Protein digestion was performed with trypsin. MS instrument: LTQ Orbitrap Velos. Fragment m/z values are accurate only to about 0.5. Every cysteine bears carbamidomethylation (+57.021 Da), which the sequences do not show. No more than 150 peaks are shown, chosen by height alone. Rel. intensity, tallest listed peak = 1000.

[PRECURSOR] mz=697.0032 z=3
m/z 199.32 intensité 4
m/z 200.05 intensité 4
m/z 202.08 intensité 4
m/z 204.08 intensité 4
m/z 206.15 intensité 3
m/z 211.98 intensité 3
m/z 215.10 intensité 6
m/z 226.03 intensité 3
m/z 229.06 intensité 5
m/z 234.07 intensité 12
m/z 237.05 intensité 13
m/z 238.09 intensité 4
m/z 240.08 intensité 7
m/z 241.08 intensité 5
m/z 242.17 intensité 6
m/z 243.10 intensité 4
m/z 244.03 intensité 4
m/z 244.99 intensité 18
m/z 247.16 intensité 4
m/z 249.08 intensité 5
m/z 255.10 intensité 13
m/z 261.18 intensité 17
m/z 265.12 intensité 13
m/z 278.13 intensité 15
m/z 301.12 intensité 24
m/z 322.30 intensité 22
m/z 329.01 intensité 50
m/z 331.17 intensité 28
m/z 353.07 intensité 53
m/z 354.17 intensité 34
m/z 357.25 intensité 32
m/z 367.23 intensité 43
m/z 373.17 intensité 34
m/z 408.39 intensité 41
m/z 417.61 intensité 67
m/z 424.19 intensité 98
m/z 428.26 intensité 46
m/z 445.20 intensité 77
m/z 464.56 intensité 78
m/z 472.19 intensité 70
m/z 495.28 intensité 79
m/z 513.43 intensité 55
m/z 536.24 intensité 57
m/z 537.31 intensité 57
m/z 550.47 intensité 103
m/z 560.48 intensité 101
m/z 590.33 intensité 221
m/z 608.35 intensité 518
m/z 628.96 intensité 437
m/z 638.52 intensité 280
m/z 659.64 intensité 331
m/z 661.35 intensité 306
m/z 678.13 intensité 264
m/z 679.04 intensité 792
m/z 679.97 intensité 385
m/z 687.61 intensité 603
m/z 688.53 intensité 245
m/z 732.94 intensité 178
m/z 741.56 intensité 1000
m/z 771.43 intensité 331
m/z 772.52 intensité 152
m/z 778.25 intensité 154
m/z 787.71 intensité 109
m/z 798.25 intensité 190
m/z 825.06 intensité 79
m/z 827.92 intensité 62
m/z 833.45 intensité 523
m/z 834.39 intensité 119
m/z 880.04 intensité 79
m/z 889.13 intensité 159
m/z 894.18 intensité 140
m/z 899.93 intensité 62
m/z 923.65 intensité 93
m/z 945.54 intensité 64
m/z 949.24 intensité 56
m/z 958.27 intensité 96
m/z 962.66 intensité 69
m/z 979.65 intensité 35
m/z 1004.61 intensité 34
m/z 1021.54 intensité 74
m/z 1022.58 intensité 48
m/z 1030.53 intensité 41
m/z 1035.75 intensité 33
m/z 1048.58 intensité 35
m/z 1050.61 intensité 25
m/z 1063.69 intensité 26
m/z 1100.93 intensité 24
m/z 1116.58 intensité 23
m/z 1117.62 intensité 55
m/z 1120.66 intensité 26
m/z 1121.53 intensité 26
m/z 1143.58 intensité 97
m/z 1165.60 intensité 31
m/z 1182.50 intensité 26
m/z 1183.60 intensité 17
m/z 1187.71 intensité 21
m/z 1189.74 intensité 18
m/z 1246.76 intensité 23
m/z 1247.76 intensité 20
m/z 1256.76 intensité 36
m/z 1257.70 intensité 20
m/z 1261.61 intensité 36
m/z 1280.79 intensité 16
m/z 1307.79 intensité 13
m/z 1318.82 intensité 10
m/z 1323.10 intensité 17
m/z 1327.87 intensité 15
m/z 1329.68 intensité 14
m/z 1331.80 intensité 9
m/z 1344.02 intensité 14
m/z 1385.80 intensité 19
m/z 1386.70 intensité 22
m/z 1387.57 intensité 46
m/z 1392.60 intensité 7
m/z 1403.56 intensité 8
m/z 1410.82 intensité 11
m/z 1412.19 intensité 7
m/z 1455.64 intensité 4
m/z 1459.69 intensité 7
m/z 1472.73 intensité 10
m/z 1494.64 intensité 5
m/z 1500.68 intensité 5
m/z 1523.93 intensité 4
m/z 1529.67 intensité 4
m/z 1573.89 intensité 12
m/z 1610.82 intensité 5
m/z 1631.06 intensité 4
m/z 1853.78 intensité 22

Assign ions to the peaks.
331.17 (y3) | 445.20 (y4) | 560.48 (y5) | 1117.62 (y11) | 659.64 (y13^2) | 741.56 (y14^2) | 798.25 (y15^2) | 424.19 (b5) | 495.28 (b6) | 608.35 (b7) | 771.43 (b8) | 1143.58 (b12) | 1256.76 (b13) | 628.96 (b13^2) | 880.04 (b18^2) | 958.27 (b20^2) | 428.26 (y4-NH3) | 550.47 (y11-H2O^2) | 590.33 (b7-H2O) | 833.45 (y8 or y16^2) | 772.52 (b8 M+1) | 1257.70 (b13 M+1)

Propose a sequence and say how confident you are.
1. TGPPAALYNSGNLESGDNGVR, 99%

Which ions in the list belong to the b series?
b5, b6, b7, b8, b12, b13, b18 and b20.

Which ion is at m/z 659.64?
m/z 659.64 = y13^2; the last 13 residues (NSGNLESGDNGVR), charge 2+.

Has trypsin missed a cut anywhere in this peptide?
None.

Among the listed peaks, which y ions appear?
y3, y4, y5, y11, y13, y14 and y15.